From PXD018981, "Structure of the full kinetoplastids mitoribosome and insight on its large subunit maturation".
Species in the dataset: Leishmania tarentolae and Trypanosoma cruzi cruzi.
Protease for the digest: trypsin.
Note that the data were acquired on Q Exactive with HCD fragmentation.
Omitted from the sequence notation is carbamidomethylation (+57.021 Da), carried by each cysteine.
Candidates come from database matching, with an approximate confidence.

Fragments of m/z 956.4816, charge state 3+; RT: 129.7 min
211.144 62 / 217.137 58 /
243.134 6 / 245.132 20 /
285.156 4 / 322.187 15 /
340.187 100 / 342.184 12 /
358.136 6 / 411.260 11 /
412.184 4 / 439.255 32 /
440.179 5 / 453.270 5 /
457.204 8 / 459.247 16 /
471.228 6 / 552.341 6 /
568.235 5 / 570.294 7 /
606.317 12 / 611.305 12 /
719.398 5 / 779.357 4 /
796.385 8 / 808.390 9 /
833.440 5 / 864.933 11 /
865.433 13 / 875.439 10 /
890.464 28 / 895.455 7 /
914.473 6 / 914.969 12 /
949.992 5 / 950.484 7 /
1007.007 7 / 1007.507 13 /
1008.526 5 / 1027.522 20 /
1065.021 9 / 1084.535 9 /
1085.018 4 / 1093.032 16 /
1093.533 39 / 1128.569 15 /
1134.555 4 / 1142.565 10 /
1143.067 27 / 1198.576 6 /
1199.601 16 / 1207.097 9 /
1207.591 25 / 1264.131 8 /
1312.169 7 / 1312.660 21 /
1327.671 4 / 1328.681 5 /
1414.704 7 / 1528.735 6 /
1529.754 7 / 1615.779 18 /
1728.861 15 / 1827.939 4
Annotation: 322.187 y2 +FR, 459.247 y3 +H, 606.317 y4 +F, 719.398 y5 +L, 833.440 y6 +N, 890.464 y7 +G, 1027.522 y8 +H, 1128.569 y9 +T, 1199.601 y10 +A, 1327.671 y11 +Q, 1414.704 y12 +S, 1528.735 y13 +N, 1615.779 y14 +S, 808.390 y14++, 1728.861 y15 +L, 864.933 y15++, 1827.939 y16 +V, 914.473 y16++, 949.992 y17++ +A, 1007.007 y18++ +N, 1093.032 y20++ +GD, 1142.565 y21++ +V, 1207.097 y22++ +E, 1312.169 y24++ +PL, 245.132 b2 +IM, 342.184 b3 +P, 1198.576 y22-NH3++, 217.137 a2, 950.484 precursor-H2O+++, 211.144 int PL, 243.134 int LE, 285.156 int NAV, 340.187 int PLE, 358.136 int GDNA, 439.255 int PLEV, 471.228 int MPLE, 611.305 int PLEVGD, 865.433 y15++ isotope, 914.969 y16++ isotope, 1007.507 y18++ isotope, 1093.533 y20++ isotope, 1143.067 y21++ isotope, 1207.591 y22++ isotope, 1328.681 y11 isotope
Proposed peptide: IMPLEVGDNAVLSNSQATHGNLFHFR - confident
Mods: none; Monoisotopic mass: 2866.4184 Da; Mass error: +1.6 ppm; Explained intensity: 83%; Bonds covered: 22 of 25; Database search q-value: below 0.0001; Observed mass: 2866.423 Da; Residues the ladder does not order: I1-M2, G7-D8, F25-R26